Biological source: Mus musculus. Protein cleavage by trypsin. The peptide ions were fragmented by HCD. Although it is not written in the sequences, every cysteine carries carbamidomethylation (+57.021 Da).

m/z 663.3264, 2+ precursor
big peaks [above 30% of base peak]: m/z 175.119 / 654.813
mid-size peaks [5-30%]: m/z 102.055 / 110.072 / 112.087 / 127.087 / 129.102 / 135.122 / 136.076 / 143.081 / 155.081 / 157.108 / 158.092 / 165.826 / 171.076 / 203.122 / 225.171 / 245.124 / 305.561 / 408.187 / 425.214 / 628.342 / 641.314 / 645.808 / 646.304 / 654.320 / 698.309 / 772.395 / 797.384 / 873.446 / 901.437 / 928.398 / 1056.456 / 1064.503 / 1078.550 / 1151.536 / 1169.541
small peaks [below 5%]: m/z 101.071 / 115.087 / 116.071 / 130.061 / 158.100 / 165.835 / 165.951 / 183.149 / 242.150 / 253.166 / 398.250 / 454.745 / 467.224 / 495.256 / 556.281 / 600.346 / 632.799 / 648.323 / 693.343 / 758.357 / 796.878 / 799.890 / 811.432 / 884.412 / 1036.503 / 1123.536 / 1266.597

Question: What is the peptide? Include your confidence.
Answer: RLQTESGEYSR
Chance of being right: 99%
Lower-ranked matches: none

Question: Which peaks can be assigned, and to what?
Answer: 175.119 [y1 +R]; 425.214 [y3 +YS]; 698.309 [y6 +SGE]; 928.398 [y8 +TE]; 1056.456 [y9 +Q]; 1169.541 [y10 +L]; 398.250 [b3 +RLQ]; 628.342 [b5 +TE]; 772.395 [b7 +SG]; 901.437 [b8 +E]; 1064.503 [b9 +Y]; 1151.536 [b10 +S]; 157.108 [y1-18]; 158.092 [y1-17]; 245.124 [y2-17]; 408.187 [y3-17]; 253.166 [b2-17]; 884.412 [b8-17]; 600.346 [a5]; 873.446 [a8]; 1036.503 [a9]; 1123.536 [a10]; 654.320 [precursor-18^2]; 654.813 [precursor-17^2]; 242.150 [internal LQ]; 101.071 [Q immonium]; 102.055 [E immonium]; 112.087 [R-17 immonium]; 136.076 [Y immonium]

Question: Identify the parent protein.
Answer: Myosin-1 (Myh1, Q5SX40), residues 1286 to 1296.

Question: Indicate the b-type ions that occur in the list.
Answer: b3, b5, b7, b8, b9 and b10.